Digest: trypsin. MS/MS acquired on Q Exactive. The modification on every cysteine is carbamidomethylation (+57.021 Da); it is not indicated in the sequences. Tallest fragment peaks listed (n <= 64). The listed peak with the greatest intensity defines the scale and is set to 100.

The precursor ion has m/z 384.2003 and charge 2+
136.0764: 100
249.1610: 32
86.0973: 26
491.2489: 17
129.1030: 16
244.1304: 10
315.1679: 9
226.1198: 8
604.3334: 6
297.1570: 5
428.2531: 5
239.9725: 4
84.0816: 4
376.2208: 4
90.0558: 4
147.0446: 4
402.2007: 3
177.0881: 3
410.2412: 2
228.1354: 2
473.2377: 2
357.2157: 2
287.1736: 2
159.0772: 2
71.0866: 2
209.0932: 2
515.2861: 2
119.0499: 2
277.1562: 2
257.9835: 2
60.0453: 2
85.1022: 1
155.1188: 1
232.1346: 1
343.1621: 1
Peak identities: y1 +A 90.06, y2 +S 177.09, y4 +KA 376.22, y5 +D 491.25, y6 +I 604.33, b2 +YI 277.16, y2-18 159.08, y5-18 473.24, a2 249.16, internal-DK 244.13, internal-KAS 287.17, internal-DKA 315.17, internal-IDK 357.22, internal-DKAS 402.20, internal-IDKA 428.25, immonium S 60.05, immonium K-17 84.08, immonium L/I 86.10, immonium Y 136.08
Potential peptides:
  YIDKASA (confidence 99%)
Molecular formula: C34H54N8O12; Mass error: -0.1 ppm; Explained intensity: 81%; Cleavages seen: 5 of 6; Measured neutral mass: 766.386 Da